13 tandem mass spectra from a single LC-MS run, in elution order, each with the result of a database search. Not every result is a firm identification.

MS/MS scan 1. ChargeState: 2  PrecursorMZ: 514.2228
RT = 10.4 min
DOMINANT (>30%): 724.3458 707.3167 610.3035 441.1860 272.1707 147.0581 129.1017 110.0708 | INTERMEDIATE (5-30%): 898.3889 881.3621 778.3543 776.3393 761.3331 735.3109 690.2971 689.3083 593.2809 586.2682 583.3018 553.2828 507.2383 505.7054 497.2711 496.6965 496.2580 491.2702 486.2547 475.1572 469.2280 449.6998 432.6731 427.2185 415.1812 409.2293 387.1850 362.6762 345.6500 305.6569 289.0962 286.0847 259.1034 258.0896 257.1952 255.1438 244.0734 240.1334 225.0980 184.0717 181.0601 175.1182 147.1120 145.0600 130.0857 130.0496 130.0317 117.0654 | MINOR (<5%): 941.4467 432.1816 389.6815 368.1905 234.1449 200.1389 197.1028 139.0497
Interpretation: [+42.0106]-SC[+71.0371]NGGSHPR (highly likely, 90%)
Labelled peaks: y1+ at 175.12; y2+ at 272.17; y3+ at 409.23; y4+ at 496.26; y5+ at 553.28; y6+ at 610.30; y6++ at 305.66; y7+ at 724.35; y7++ at 362.68; y8+ at 898.39; y8++ at 449.70; b1+ at 130.05; b4+ at 475.16; y2-NH3+ at 255.14; y6-NH3+ at 593.28; y7-NH3+ at 707.32; y8-NH3+ at 881.36; y8-NH3++ at 441.19; b2-H2O+ at 286.08; parent-NH3++ at 505.71; internal GS-CO at 117.07; internal GS at 145.06; internal SH-CO at 197.10; internal SH at 225.10; internal C[+71.0371]N at 289.10; Imm-H at 110.07

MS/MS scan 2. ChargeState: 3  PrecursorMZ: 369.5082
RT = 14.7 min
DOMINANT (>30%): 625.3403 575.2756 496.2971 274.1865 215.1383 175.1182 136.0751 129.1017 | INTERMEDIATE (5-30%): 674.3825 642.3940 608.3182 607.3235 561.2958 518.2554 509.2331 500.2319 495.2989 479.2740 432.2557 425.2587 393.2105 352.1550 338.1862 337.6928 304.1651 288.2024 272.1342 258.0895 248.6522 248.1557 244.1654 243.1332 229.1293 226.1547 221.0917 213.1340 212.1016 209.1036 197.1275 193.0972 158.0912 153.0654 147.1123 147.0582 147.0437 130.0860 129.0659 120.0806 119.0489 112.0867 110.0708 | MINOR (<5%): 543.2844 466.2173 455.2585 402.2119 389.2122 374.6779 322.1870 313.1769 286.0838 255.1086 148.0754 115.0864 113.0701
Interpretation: EC[+71.0371]ELEKER (highly likely, 90%)
Labelled peaks: y1+ at 175.12; y2+ at 304.17; y3+ at 432.26; y4+ at 561.30; y5+ at 674.38; y5++ at 337.69; y6++ at 402.21; y1-NH3+ at 158.09; y4-H2O+ at 543.28; y6-H2O++ at 393.21; b2-H2O+ at 286.08; Imm-R-NH3 at 112.09

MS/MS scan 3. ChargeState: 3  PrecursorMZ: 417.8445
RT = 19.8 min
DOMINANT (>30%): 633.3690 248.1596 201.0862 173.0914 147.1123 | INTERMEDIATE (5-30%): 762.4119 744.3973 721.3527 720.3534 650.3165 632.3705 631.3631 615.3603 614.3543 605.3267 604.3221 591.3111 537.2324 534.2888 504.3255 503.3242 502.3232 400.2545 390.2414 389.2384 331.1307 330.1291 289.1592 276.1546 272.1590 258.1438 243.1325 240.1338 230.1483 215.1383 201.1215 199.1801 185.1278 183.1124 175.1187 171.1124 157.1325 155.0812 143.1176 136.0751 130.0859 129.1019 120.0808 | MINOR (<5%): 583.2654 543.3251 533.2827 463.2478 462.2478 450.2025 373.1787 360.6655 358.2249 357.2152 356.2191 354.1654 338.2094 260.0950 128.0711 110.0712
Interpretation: LEC[+71.0371]DHC[+71.0371]SFR (more likely than not, 70%)
Labelled peaks: y1+ at 175.12; y4+ at 583.27; y5++ at 360.67; b2+ at 243.13; a2+ at 215.14; Imm-H at 110.07; Imm-F at 120.08

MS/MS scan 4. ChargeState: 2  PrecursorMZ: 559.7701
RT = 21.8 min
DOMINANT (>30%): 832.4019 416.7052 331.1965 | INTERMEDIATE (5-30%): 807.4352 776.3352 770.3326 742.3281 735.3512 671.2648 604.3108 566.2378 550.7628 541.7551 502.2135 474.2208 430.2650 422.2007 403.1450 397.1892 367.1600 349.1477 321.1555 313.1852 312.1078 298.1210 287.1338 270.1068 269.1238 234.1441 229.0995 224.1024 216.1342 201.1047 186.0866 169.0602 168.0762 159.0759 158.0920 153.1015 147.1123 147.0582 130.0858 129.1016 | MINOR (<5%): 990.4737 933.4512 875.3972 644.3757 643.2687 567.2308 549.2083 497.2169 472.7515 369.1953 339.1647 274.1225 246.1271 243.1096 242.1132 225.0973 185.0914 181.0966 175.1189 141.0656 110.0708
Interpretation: QGTPMC[+71.0371]VPSK (highly likely, 90%)
Labelled peaks: y1+ at 147.11; y2+ at 234.14; y3+ at 331.20; y4+ at 430.27; y5+ at 604.31; y6+ at 735.35; y7+ at 832.40; y7++ at 416.71; y8+ at 933.45; y9+ at 990.47; b2+ at 186.09; b3+ at 287.13; y1-H2O+ at 129.10; y1-NH3+ at 130.09; y2-H2O+ at 216.13; y3-H2O+ at 313.19; b2-H2O+ at 168.08; b2-NH3+ at 169.06; b3-H2O+ at 269.12; b3-NH3+ at 270.11; b4-NH3+ at 367.16; b5-H2O+ at 497.22; b6-H2O+ at 671.26; b7-H2O+ at 770.33; a2+ at 158.09; parent-H2O++ at 550.76; internal GT-H2O at 141.07; internal GT at 159.08; internal PS at 185.09; internal PM-CO at 201.10; internal PM at 229.10; internal C[+71.0371]V-CO at 246.13; internal C[+71.0371]V at 274.12; internal PMC[+71.0371] at 403.15; internal PMC[+71.0371]V at 502.21

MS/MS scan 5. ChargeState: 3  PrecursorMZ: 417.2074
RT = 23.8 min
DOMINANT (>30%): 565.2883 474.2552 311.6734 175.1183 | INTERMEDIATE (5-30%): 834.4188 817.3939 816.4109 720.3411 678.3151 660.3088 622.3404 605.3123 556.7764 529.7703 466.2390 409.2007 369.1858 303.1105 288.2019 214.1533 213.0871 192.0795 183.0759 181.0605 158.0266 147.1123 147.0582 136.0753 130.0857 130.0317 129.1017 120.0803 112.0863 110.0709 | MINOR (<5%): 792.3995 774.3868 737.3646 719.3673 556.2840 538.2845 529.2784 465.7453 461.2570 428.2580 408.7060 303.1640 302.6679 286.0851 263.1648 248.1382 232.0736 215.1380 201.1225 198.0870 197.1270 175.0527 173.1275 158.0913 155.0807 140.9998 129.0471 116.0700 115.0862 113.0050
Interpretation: C[+71.0371]QLPDGSFRR (highly likely, 90%)
Labelled peaks: y1+ at 175.12; y5+ at 622.34; y5++ at 311.67; y6+ at 737.36; y6++ at 369.19; y7+ at 834.42; y8++ at 474.26; y9++ at 538.28; b2+ at 303.11; y1-NH3+ at 158.09; y3-NH3+ at 461.26; y5-NH3+ at 605.31; y5-H2O++ at 302.67; y5-NH3++ at 303.16; y6-NH3+ at 720.34; y7-H2O+ at 816.41; y7-NH3+ at 817.39; y7-H2O++ at 408.71; y7-NH3++ at 409.20; y8-NH3++ at 465.75; y9-H2O++ at 529.28; y9-NH3++ at 529.77; b2-NH3+ at 286.09; a1+ at 147.06; internal PD at 213.09; internal PDGSFR at 660.31; Imm-R-NH3 at 112.09; Imm-F at 120.08

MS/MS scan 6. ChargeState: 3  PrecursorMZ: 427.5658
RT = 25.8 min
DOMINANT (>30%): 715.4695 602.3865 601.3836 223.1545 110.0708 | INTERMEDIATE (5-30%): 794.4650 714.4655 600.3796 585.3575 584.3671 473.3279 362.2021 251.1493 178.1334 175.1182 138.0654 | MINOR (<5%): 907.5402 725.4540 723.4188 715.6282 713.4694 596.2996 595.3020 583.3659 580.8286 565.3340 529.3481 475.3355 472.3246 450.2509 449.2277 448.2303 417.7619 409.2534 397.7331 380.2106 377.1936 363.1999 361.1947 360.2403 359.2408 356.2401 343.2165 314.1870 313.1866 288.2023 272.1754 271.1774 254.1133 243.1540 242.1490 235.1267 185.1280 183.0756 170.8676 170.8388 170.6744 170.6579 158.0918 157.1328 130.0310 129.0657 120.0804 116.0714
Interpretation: C[+71.0371]GAALAGHQLIR (highly likely, 90%)
Labelled peaks: y1+ at 175.12; y2+ at 288.20; y4+ at 529.35; y6+ at 723.42; y7+ at 794.47; y7++ at 397.73; y8+ at 907.54; y1-NH3+ at 158.09; y2-NH3+ at 271.18; internal LAG at 242.15; internal GAAL at 313.19; Imm-H at 110.07

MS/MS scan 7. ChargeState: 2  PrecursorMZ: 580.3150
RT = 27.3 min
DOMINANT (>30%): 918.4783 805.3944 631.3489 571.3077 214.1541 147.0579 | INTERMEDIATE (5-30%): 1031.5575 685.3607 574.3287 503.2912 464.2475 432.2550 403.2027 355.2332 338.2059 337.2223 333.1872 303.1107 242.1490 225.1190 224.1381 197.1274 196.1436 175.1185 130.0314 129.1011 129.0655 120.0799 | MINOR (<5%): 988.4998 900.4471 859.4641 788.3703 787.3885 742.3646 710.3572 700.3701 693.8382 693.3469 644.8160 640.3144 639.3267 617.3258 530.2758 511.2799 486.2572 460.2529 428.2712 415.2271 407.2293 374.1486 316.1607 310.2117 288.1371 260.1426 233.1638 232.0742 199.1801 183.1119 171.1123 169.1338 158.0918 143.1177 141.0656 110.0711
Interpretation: QLLC[+71.0371]GAAVGTR (highly likely, 90%)
Labelled peaks: y1+ at 175.12; y3+ at 333.19; y4+ at 432.26; y5+ at 503.29; y6+ at 574.33; y7+ at 631.35; y8+ at 805.39; y8++ at 403.20; y9+ at 918.48; y10+ at 1031.56; b2+ at 242.15; b3+ at 355.23; y1-NH3+ at 158.09; y3-NH3+ at 316.16; y4-NH3+ at 415.23; y8-H2O+ at 787.39; y8-NH3+ at 788.37; b2-H2O+ at 224.14; b3-H2O+ at 337.22; b3-NH3+ at 338.21; b6-H2O+ at 639.33; b6-NH3+ at 640.31; b7-H2O+ at 710.36; a2+ at 214.15; parent-H2O++ at 571.31; internal GA at 129.07; internal AV-CO at 143.12; internal AV at 171.11; internal C[+71.0371]G at 232.07; internal LC[+71.0371]-CO at 260.14; internal LC[+71.0371] at 288.14; internal C[+71.0371]GA at 303.11; internal C[+71.0371]GAA at 374.15

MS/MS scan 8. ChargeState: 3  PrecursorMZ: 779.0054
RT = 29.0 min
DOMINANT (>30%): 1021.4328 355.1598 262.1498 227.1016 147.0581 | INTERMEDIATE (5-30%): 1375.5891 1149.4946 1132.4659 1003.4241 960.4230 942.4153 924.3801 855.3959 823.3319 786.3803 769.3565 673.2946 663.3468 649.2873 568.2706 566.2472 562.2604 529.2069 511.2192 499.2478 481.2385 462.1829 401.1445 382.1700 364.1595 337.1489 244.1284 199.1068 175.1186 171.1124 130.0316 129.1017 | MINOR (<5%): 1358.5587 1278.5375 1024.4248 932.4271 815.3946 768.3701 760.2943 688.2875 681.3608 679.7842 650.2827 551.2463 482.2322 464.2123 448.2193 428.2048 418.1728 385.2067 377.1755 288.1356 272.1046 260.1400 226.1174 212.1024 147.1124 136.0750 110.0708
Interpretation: NPSTVC[+71.0371]LC[+71.0371]PEQPTC[+71.0371]SNADSR (highly likely, 90%)
Labelled peaks: y1+ at 175.12; y2+ at 262.15; y3+ at 377.18; y4+ at 448.22; y5+ at 562.26; y6+ at 649.29; y7+ at 823.33; y8+ at 924.38; y9+ at 1021.43; y9++ at 511.22; y10+ at 1149.49; y11+ at 1278.54; y12+ at 1375.59; y12++ at 688.29; b2+ at 212.10; b5+ at 499.25; b6+ at 673.29; b7+ at 786.38; b8+ at 960.42; y9-H2O+ at 1003.42; y10-NH3+ at 1132.47; y10-H2O++ at 566.25; y12-NH3+ at 1358.56; y12-NH3++ at 679.78; b4-H2O+ at 382.17; b5-H2O+ at 481.24; b7-H2O+ at 768.37; b7-NH3+ at 769.36; b8-H2O+ at 942.42; a8+ at 932.43; internal PT-CO at 171.11; internal PT at 199.11; internal QP at 226.12; internal PE at 227.10; internal C[+71.0371]L-CO at 260.14; internal C[+71.0371]P at 272.10; internal C[+71.0371]L at 288.14; internal PEQ-H2O at 337.15; internal PEQ at 355.16; internal PSTV at 385.21; internal C[+71.0371]PE at 401.14; internal C[+71.0371]LC[+71.0371] at 462.18; internal C[+71.0371]PEQ at 529.21

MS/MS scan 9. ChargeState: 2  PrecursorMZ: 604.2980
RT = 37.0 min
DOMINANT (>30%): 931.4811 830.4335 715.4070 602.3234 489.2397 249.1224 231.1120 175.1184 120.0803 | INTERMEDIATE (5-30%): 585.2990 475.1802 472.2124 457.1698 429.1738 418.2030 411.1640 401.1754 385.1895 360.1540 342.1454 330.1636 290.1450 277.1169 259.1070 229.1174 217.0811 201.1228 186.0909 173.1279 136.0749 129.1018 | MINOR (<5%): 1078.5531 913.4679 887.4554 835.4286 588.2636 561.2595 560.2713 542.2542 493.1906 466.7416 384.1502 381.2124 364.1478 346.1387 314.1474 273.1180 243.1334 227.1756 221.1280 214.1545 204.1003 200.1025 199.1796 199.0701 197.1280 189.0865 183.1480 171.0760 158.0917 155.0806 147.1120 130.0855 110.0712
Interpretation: EFTDLLAQDR (almost certain, 99%)
Molecular formula: C52H82N14O19
Error: -5.5 ppm
Order not shown by the fragments: none
Labelled peaks: y1+ at 175.12; y2+ at 290.15; y3+ at 418.20; y4+ at 489.24; y5+ at 602.32; y6+ at 715.41; y7+ at 830.43; y8+ at 931.48; y9+ at 1078.55; b2+ at 277.12; b4+ at 493.19; y1-NH3+ at 158.09; y2-NH3+ at 273.12; y3-NH3+ at 401.18; y4-NH3+ at 472.21; y5-NH3+ at 585.30; y8-H2O+ at 913.47; b2-H2O+ at 259.11; b3-H2O+ at 360.15; b4-H2O+ at 475.18; b5-H2O+ at 588.26; a2+ at 249.12; internal TD-CO at 189.09; internal TD-H2O at 199.07; internal LL-CO at 199.18; internal AQ at 200.10; internal DL-CO at 201.12; internal TD at 217.08; internal LL at 227.18; internal DL at 229.12; internal TDL at 330.16; internal FTD-H2O at 346.14; internal FTD at 364.15; Imm-F at 120.08

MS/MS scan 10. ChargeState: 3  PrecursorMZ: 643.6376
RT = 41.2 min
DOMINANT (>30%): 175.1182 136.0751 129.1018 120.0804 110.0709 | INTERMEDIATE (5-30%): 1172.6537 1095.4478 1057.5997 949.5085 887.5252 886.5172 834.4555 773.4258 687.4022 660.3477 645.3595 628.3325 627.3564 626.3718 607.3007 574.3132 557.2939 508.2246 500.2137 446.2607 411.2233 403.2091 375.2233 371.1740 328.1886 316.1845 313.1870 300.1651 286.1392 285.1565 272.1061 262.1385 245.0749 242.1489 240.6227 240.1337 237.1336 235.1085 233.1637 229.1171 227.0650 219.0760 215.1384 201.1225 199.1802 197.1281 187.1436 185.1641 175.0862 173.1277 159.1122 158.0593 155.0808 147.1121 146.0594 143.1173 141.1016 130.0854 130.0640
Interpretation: HVPC[+71.0371]VEDEDFIQALDK (highly likely, 90%)
Labelled peaks: y1+ at 147.11; y2+ at 262.14; y3+ at 375.22; y4+ at 446.26; y5+ at 574.31; y6+ at 687.40; y8+ at 949.51; b2+ at 237.13; b4+ at 508.22; b5+ at 607.30; b9+ at 1095.45; y1-H2O+ at 129.10; y1-NH3+ at 130.09; y5-NH3+ at 557.29; internal IQA at 313.19; internal VPC[+71.0371] at 371.17; internal PC[+71.0371]VE at 500.21; Imm-H at 110.07; Imm-F at 120.08

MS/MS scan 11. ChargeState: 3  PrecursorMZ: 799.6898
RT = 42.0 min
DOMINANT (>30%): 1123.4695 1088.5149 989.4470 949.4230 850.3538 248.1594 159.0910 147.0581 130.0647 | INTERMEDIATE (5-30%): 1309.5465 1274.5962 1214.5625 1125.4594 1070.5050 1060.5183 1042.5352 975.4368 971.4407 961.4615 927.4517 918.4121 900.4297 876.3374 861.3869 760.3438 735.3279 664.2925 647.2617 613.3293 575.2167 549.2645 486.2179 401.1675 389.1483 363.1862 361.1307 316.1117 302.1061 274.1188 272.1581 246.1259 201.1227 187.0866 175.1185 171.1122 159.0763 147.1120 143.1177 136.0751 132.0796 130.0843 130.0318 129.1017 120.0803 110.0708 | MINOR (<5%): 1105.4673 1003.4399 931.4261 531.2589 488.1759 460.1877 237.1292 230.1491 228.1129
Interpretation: LGTYMGHTGAVWC[+71.0371]VDADWDTK (highly likely, 90%)
Labelled peaks: y1+ at 147.11; y2+ at 248.16; y3+ at 363.19; y4+ at 549.26; y5+ at 664.29; y6+ at 735.33; y7+ at 850.35; y8+ at 949.42; y9+ at 1123.47; y10+ at 1309.55; b2+ at 171.11; b3+ at 272.16; b7+ at 760.34; b8+ at 861.39; b9+ at 918.41; b10+ at 989.45; b11+ at 1088.51; b12+ at 1274.60; y1-H2O+ at 129.10; y1-NH3+ at 130.08; y2-H2O+ at 230.15; y4-H2O+ at 531.26; y5-NH3+ at 647.26; y9-H2O+ at 1105.47; b10-H2O+ at 971.44; b10-H2O++ at 486.22; b11-H2O+ at 1070.51; a2+ at 143.12; a11+ at 1060.52; internal GT at 159.08; internal C[+71.0371]V-CO at 246.13; internal C[+71.0371]V at 274.12; internal WC[+71.0371] at 361.13; internal C[+71.0371]VD at 389.15; internal VDAD at 401.17; internal C[+71.0371]VDA at 460.19; internal DADW at 488.18; Imm-H at 110.07; Imm-Y at 136.08; Imm-W at 159.09

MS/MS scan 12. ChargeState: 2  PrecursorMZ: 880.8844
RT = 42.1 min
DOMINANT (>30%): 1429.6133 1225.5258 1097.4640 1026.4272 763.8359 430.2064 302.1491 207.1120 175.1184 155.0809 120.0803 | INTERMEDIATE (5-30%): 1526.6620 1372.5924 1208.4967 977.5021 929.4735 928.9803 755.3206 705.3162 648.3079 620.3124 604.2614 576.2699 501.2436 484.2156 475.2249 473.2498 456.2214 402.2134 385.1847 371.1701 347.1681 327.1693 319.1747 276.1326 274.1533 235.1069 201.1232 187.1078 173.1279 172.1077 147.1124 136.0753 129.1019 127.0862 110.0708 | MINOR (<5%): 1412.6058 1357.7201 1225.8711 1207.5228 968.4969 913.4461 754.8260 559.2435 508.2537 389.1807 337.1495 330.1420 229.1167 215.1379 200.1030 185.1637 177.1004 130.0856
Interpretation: SFPGFQAFC[+71.0371]ETQGDR (highly likely, 90%)
Labelled peaks: y1+ at 175.12; y3+ at 347.17; y4+ at 475.22; y5+ at 576.27; y6+ at 705.32; y8+ at 1026.43; y9+ at 1097.46; y10+ at 1225.53; y11+ at 1372.59; y12+ at 1429.61; y13+ at 1526.66; y13++ at 763.84; b2+ at 235.11; b4+ at 389.18; y3-NH3+ at 330.14; y5-NH3+ at 559.24; y10-H2O+ at 1207.52; y10-NH3+ at 1208.50; y10-H2O++ at 604.26; y13-H2O++ at 754.83; y13-NH3++ at 755.32; b4-H2O+ at 371.17; a2+ at 207.11; internal PG-CO at 127.09; internal PG at 155.08; internal QA-CO at 172.11; internal QA at 200.10; internal FQ at 276.13; internal FPG at 302.15; internal PGFQ at 430.21; internal PGFQA at 501.24; internal PGFQAF at 648.31; Imm-F at 120.08

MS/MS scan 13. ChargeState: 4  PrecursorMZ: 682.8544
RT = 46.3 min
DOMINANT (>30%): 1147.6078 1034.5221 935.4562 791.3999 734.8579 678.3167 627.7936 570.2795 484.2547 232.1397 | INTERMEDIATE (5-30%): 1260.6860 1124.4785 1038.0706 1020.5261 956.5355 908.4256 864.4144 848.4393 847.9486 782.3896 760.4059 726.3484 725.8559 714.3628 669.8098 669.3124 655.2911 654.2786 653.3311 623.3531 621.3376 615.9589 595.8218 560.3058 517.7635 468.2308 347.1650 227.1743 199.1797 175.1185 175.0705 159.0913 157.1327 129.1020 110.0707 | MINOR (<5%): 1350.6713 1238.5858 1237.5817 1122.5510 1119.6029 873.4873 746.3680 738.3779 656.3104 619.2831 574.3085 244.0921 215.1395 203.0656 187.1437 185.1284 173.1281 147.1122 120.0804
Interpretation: DSSQVHPLAVLLLTDGDVHIRDDGR (almost certain, 99%)
Molecular formula: C116H190N36O40
Error: -2.0 ppm
Order not shown by the fragments: D1-S2, S3-H6, P7-L8, G16-D17, V18-D22
Labelled peaks: y1+ at 175.12; y2+ at 232.14; y3+ at 347.17; y8++ at 484.25; y10++ at 570.28; y11++ at 627.79; y12++ at 678.32; y13++ at 734.86; y14++ at 791.40; y15++ at 847.95; y19++ at 1038.07; b2+ at 203.07; b6+ at 654.28; b8+ at 864.41; b9+ at 935.46; b9++ at 468.23; b10+ at 1034.52; b10++ at 517.76; b11+ at 1147.61; b11++ at 574.31; b12+ at 1260.69; y11-NH3++ at 619.28; y12-H2O++ at 669.31; y12-NH3++ at 669.81; y13-H2O++ at 725.86; y13-NH3++ at 726.35; y14-H2O++ at 782.39; a2+ at 175.07; internal LA-CO at 157.13; internal LA at 185.13; internal LT-CO at 187.14; internal LL-CO at 199.18; internal LT at 215.14; internal LL at 227.17; Imm-H at 110.07

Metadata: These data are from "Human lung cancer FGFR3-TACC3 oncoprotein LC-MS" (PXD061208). The specimen is from Homo sapiens. Conditions of this sample: strain: A549; material: cell lysate immunoprecipitate; genotype: FGFR3 overexpression; extract: anti-FLAG immunoprecipitation. Digestion was done with trypsin. The mass spectrometer used was Orbitrap Exploris 480, with HCD as the fragmentation method.